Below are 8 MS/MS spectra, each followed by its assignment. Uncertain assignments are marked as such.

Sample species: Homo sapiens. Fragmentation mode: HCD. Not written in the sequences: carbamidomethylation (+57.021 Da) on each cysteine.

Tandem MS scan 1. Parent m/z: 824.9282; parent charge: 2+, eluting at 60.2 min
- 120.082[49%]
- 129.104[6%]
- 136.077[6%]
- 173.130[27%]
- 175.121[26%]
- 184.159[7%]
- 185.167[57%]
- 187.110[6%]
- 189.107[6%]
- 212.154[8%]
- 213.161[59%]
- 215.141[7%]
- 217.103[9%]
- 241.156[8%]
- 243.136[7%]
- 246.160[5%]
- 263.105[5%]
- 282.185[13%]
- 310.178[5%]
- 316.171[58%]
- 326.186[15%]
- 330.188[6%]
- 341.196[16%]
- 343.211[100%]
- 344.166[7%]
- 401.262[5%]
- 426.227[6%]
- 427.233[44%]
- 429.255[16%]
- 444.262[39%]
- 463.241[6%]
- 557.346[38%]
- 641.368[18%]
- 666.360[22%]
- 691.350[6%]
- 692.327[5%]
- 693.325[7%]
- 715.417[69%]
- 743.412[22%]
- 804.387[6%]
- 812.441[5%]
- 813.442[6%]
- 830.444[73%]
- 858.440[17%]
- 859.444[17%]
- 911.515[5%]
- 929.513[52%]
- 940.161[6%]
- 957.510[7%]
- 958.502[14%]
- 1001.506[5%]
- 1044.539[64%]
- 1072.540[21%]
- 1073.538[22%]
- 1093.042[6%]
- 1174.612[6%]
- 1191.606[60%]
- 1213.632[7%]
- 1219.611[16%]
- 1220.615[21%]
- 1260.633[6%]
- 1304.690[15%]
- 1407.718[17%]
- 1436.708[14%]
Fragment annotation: y1 +R 175.121 | y3 +AP 343.211 | y4 +T 444.262 | y5 +L 557.346 | y7 +GT 715.417 | y8 +D 830.444 | y9 +V 929.513 | y10 +D 1044.539 | y11 +F 1191.606 | y12 +L 1304.690 | y3-17 326.186 | y4-17 427.233 | y6-17 641.368 | y8-18 812.441 | internal-TL 215.141 | internal-FD 263.105 | immonium F 120.082
Rank 1: ALCLFDVDGTLTAPR (0.98)
Backbone bonds with an ion: 10 of 14

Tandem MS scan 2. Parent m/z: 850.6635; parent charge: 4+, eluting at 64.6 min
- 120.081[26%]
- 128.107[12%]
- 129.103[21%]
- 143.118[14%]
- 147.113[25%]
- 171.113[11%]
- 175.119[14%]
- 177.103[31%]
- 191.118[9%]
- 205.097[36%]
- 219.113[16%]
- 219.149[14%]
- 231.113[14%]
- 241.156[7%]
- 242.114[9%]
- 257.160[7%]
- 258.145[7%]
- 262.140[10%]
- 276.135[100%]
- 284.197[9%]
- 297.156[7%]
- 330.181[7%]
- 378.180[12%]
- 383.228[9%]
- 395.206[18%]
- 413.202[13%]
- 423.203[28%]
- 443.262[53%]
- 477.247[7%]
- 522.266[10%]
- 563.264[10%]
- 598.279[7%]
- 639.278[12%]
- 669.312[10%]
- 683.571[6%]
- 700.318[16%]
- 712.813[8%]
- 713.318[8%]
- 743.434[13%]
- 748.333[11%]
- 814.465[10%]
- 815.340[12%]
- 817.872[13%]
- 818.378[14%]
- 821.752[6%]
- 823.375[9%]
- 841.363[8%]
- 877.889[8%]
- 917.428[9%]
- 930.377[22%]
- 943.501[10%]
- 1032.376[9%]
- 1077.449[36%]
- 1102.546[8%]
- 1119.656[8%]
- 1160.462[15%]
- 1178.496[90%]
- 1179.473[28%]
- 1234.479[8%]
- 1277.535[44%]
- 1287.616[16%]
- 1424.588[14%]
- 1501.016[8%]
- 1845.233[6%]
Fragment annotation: y1 +K 147.113 | y2 +D 262.140 | y5 +DSV 563.264 | y6 +H 700.318 | y7 +D 815.340 | y8 +D 930.377 | y9 +F 1077.449 | y10 +T 1178.496 | y11^2+ +V 639.278 | y12^2+ +F 712.813 | y13^2+ +A 748.333 | y1-18 129.103 | y10-18 1160.462 | y15-18^2+ 841.363 | internal-GFA 276.135 | internal-GFAF 423.203 | immonium F 120.081 | y12^2+ iso1 713.318
Rank 1: EVIEIMTDRGSGKKRGFAFVTFDDHDSVDK (0.90)
Backbone bonds with an ion: 11 of 29

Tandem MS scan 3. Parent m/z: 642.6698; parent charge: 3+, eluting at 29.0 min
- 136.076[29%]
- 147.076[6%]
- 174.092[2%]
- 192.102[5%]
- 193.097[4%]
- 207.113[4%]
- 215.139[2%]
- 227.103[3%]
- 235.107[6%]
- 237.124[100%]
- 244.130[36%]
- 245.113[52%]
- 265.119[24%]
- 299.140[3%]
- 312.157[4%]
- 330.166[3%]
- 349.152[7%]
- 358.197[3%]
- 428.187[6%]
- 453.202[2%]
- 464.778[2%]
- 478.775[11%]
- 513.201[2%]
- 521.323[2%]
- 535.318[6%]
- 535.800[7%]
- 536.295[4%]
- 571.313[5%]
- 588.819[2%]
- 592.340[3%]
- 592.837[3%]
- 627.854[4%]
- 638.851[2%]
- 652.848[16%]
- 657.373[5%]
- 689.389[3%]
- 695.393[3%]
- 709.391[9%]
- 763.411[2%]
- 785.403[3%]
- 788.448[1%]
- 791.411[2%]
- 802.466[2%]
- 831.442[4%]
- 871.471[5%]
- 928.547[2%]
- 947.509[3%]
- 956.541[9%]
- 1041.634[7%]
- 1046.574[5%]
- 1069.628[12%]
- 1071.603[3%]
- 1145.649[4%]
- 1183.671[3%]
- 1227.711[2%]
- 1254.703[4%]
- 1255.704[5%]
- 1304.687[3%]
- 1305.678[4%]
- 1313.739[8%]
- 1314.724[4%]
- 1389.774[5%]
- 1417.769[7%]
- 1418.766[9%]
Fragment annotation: y2 +PQ[Deamidated] 245.113 | y3 +I 358.197 | y7 791.411 | y8 +R 947.509 | y9 +V 1046.574 | y10 +V 1145.649 | y12 +PA 1313.739 | y12^2+ 657.373 | y15^2+ +YAN 831.442 | b2 +TY 265.119 | b3 +Y 428.187 | y2-18 227.103 | a2 237.124 | internal-YA-28 207.113 | internal-YA 235.107 | internal-YAN 349.152 | immonium Y 136.076
Rank 1: TYYANPAVVRPHAQIPQ[Deamidated] (0.55) or TYYANPAVVRPHAQ[Deamidated]IPQ (0.45)
The site of the modification is ambiguous.

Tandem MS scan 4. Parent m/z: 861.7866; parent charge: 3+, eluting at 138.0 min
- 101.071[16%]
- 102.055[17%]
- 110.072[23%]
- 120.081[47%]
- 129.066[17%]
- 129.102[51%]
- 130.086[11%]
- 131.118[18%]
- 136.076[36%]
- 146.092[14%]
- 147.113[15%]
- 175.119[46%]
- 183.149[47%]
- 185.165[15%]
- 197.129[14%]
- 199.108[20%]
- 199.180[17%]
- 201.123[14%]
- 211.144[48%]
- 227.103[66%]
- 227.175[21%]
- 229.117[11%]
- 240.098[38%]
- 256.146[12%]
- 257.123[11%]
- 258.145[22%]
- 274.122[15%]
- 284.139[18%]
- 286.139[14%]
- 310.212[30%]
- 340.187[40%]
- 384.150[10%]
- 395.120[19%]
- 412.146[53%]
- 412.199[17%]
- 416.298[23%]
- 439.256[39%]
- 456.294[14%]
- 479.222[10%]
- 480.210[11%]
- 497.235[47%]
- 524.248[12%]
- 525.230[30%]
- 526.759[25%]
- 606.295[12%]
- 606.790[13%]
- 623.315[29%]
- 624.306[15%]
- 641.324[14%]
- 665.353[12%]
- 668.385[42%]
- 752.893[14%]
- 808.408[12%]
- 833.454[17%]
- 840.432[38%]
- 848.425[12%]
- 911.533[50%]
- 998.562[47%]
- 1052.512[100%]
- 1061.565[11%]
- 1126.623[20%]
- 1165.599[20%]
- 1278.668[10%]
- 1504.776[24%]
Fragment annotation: y1 +R 175.119 | y3 +LK 416.298 | y5 +HD 668.385 | y7 +GD 840.432 | y9 +PD 1052.512 | y9^2+ 526.759 | y10 +L 1165.599 | y13 +PEI 1504.776 | y13^2+ 752.893 | b2 +QQ 257.123 | b6 641.324 | y14-18^2+ 808.408 | b2-17 240.098 | b4-17 412.146 | b5-18 524.248 | b5-17 525.230 | b6-18 623.315 | b8-18 833.454 | b10-18 1061.565 | a1 101.071 | internal-N[Deamidated]GI 286.139 | internal-IVP 310.212 | internal-PEI 340.187 | internal-PIVE 439.256 | internal-PIVEPE 665.353 | immonium E 102.055 | immonium H 110.072
Rank 1: QQN[Deamidated]GIVPIVEPEILPDGDHDLKR (0.85)
Backbone bonds with an ion: 9 of 22

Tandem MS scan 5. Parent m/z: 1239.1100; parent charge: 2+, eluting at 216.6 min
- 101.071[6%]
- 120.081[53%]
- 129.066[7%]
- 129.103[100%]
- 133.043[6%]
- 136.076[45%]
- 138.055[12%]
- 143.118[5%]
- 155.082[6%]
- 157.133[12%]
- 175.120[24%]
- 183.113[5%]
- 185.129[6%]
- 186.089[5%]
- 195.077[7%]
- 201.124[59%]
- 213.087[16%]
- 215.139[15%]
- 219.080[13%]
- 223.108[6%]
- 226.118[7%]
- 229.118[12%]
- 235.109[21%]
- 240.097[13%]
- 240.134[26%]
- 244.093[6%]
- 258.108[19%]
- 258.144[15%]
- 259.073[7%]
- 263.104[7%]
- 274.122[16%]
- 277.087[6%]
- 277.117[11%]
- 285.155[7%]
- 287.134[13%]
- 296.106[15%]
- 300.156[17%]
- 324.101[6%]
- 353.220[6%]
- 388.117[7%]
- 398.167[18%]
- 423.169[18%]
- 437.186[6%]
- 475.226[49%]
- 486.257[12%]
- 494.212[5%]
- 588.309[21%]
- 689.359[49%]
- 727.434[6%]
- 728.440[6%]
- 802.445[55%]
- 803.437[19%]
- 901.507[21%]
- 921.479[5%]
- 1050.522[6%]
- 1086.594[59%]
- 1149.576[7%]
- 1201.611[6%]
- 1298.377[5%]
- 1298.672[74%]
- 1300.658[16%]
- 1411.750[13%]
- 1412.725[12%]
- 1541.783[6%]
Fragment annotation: y1 +R 175.120 | y4 +GNE 475.226 | y5 +I 588.309 | y6 +T 689.359 | y7 +I 802.445 | y8 +V 901.507 | y10 +GQ 1086.594 | y11 +D 1201.611 | y12 +P 1298.672 | y13 +L 1411.750 | y2-17 287.134 | a3 277.117 | internal-GQV 285.155 | internal-PDGQ 398.167 | immonium Q 101.071 | immonium Y 136.076
Rank 1: [Carbamyl]-SSSPERSYELPDGQVITIGNER (0.90)
Backbone bonds with an ion: 10 of 21

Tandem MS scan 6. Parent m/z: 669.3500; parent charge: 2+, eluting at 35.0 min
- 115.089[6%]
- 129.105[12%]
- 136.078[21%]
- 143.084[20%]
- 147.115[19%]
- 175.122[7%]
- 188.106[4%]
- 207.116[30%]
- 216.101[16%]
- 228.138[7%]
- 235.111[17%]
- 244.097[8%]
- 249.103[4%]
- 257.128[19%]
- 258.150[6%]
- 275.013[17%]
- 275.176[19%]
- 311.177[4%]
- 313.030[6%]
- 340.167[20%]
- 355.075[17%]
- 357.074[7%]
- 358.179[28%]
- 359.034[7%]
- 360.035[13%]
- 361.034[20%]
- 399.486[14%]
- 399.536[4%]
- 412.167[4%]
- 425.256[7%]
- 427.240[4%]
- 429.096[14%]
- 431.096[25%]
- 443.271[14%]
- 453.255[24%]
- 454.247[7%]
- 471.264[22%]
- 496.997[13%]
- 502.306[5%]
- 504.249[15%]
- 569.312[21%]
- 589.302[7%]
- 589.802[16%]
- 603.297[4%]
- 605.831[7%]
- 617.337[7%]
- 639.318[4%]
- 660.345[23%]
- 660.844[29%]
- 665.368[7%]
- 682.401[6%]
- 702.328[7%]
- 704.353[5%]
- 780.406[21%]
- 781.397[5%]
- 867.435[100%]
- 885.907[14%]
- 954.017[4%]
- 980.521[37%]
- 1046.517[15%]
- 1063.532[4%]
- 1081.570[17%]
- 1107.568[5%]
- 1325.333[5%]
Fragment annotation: y1 +K 147.115 | y2 +Q 275.176 | y4 +NI 502.306 | y5 +Y 665.368 | y6 +D 780.406 | y7 +S 867.435 | y8 +L 980.521 | y9 +T 1081.570 | b9 1063.532 | y1-18 129.105 | y2-17 258.150 | b4-17 454.247 | precursor-18^2+ 660.345 | precursor-17^2+ 660.844 | internal-NI 228.138 | immonium Y 136.078
Rank 1: [Carbamyl]-GRTLSDYNIQK (0.99)
Backbone bonds with an ion: 8 of 10

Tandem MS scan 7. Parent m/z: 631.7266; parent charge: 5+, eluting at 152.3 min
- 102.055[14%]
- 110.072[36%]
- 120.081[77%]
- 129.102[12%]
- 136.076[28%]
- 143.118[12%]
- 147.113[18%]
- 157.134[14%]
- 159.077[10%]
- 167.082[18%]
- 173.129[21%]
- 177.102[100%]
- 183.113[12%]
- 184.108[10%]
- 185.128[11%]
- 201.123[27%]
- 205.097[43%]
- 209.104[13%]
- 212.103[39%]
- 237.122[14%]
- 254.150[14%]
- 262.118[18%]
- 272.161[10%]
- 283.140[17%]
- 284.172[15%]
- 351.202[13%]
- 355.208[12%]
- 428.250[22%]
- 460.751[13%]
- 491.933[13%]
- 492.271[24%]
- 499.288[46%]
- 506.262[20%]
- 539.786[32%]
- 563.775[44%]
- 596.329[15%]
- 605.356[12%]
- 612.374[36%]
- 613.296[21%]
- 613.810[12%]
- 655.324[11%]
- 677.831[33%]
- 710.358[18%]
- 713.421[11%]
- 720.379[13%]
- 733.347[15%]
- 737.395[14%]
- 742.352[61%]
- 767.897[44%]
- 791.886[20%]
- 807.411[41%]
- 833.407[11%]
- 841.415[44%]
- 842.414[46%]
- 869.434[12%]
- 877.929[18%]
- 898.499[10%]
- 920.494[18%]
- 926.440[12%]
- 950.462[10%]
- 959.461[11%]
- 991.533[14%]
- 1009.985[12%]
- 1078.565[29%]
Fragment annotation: y1 +K 147.113 | y2 +H 284.172 | y7 869.434 | y9^2+ +AA 506.262 | y10^2+ +D 563.775 | y12^2+ +EV 677.831 | y13^2+ +E 742.352 | y14^2+ +V 791.886 | y15^2+ +T 842.414 | y16^2+ +A 877.929 | y17^2+ +Y 959.461 | y18^2+ +T 1009.985 | y1-18 129.102 | y13-64^2+ 710.358 | y13-18^2+ 733.347 | y15-18^2+ 833.407 | y17-18^2+ 950.462 | internal-ATV-18 254.150 | internal-GFG 262.118 | internal-ATV 272.161 | immonium E 102.055 | immonium H 110.072 | immonium F 120.081 | immonium Y 136.076
Rank 1: TKRSRGFGFVTYATVEEVDAAM[Oxidation]NARPHK (0.90)
Backbone bonds with an ion: 12 of 27

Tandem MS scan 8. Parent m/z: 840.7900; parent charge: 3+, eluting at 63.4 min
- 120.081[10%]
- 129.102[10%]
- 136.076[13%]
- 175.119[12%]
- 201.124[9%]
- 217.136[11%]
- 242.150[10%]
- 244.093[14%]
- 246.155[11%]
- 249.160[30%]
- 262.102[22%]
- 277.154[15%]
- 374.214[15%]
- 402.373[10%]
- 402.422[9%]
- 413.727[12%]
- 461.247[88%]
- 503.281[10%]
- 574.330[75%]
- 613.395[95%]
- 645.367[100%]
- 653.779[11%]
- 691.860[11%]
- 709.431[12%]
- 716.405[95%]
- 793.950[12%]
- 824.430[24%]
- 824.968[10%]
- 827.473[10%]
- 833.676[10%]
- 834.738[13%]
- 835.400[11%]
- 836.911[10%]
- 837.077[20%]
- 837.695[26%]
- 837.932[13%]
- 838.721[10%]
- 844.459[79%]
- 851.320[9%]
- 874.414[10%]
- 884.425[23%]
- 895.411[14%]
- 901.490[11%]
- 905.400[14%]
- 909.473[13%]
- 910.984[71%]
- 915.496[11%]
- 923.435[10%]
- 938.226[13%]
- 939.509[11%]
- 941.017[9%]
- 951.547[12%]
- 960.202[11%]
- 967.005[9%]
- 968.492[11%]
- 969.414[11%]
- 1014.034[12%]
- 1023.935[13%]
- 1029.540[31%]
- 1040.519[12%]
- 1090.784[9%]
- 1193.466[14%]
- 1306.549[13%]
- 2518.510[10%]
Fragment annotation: b2 +DQ 244.093
Rank 1: DQITAGNAARKNHLEGKAAISNKI (0.60)